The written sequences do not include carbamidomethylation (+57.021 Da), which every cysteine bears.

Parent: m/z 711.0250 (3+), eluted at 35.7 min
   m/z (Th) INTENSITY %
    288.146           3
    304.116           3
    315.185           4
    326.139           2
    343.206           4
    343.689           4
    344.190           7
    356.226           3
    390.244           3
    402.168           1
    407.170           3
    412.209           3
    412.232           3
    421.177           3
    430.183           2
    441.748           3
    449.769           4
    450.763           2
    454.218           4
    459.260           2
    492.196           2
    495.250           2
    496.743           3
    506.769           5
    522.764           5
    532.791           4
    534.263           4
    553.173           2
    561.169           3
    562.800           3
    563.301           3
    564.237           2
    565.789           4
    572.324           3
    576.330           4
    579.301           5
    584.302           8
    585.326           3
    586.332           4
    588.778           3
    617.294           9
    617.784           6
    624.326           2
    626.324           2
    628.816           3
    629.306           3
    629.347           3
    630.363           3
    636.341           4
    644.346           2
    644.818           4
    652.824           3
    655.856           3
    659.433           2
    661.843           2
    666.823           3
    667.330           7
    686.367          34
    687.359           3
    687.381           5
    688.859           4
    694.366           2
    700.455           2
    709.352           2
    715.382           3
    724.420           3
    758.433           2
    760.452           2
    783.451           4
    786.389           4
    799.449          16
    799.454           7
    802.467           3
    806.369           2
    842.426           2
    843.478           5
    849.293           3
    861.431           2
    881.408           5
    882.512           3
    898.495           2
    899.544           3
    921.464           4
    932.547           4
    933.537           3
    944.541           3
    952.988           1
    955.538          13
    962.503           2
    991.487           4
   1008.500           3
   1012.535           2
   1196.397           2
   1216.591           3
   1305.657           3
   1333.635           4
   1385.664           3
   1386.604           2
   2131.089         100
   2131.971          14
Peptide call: ARQTQFEEWGVIGGPDKGR
How sure: highly likely, 90%
Runners-up: -
Monoisotopic mass: 2130.0606 Da; Intensity explained: 43%; Order not shown by the fragments: R2-Q5, F6-E7, E8-W9, P15-R19
Ions assigned:
343.206,y(3)-NH3+
343.689,y(7)++
449.769,y(9)++
562.800,y(11)-NH3++
563.301,y(11)-NH3++ isotope
572.324,y(5)+
585.326,b(5)+
588.778,b(9)++
617.294,b(10)++
629.347,y(6)+
666.823,b(11)++
686.367,y(7)+
687.359,y(18)+++
799.449,y(8)+
861.431,b(7)+
955.538,y(10)+
2131.089,p+

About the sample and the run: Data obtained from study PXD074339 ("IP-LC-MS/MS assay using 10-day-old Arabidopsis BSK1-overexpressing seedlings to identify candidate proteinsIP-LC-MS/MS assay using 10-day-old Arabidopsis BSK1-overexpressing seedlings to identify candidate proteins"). Species: Arabidopsis thaliana. Experimental condition: material: seedlings; time: 10 days; extract: anti-GFP immunoprecipitation. The protein sample was treated with trypsin for digestion. Instrument: timsTOF Pro; fragmentation: CID.